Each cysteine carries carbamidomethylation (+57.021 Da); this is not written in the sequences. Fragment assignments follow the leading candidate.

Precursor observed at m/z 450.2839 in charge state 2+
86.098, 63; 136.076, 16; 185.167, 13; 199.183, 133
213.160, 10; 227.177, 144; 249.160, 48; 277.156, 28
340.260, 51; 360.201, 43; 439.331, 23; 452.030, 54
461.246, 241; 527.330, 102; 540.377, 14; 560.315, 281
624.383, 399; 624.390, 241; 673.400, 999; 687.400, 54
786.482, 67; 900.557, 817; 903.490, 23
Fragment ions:
- y4, 360.201
- y5 +T, 461.246
- y6 +V, 560.315
- y7 +L, 673.400
- y8 +I, 786.482
- b2 +II, 227.177
- b3 +L, 340.260
- b4 +V, 439.331
- b5 +T, 540.377
- a2, 199.183
- internal LV-CO, 185.167
- internal LV, 213.160
- L/I immonium, 86.098
Candidate peptides: {"IILVTGAGR": "99%"}
Elemental formula: C40H74N12O11 | Calculated monoisotopic mass: 898.5600 Da | Matched intensity: 54% | Cleavages seen: 5 of 8 | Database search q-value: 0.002 | Measured neutral mass: 898.553 Da | Order taken from the database: G6-R9

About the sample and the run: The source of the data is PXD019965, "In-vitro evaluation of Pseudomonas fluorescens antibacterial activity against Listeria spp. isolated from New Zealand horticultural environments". The sample is from Pseudomonas fluorescens. Experimental condition: material: cells; medium: BHI broth; time: 24 h growth; extract: whole-cell lysate, tryptic digest. The sample was digested using trypsin. Source instrument: TripleTOF 6600.